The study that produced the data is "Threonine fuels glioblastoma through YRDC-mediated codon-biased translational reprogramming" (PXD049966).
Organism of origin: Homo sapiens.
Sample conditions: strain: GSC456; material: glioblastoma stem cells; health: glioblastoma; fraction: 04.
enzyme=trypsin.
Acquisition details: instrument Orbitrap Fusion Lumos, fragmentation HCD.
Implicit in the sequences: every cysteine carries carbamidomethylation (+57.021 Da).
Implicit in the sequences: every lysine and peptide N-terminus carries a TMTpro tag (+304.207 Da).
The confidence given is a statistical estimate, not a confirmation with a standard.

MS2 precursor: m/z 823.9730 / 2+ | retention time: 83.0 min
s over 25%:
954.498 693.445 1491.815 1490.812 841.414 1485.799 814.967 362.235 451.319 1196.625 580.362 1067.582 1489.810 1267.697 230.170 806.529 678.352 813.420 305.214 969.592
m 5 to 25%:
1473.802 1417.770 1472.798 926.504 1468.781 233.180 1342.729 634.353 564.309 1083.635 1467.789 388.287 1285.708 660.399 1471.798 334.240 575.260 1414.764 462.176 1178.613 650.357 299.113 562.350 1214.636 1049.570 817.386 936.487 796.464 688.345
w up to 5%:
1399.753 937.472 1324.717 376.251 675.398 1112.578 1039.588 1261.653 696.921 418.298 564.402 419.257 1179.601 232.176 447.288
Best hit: GW[Oxidation]NYILEK 90%
Mods: oxidation on W2; Mass error: -0.6 ppm; Backbone bonds with an ion: 7 of 7; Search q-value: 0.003; From protein: Nicotinamide phosphoribosyltransferase (NAMPT, P43490); Protein positions: 100-107; Order taken from the database: none
Fragment assignments:
- 451.319: y1
- 580.362: y2
- 693.445: y3
- 806.529: y4
- 969.592: y5
- 1083.635: y6
- 1285.708: y7
- 362.235: b1
- 564.309: b2
- 678.352: b3
- 841.414: b4
- 954.498: b5
- 1067.582: b6
- 1196.625: b7
- 562.350: y2-H2O
- 1267.697: y7-H2O
- 634.353: y7-H2O²⁺
- 936.487: b5-H2O
- 937.472: b5-NH3
- 1049.570: b6-H2O
- 1178.613: b7-H2O
- 1179.601: b7-NH3
- 334.240: a1
- 650.357: a3
- 813.420: a4
- 926.504: a5
- 1039.588: a6
- 814.967: precursor-H2O²⁺
- 305.214: cleaved tag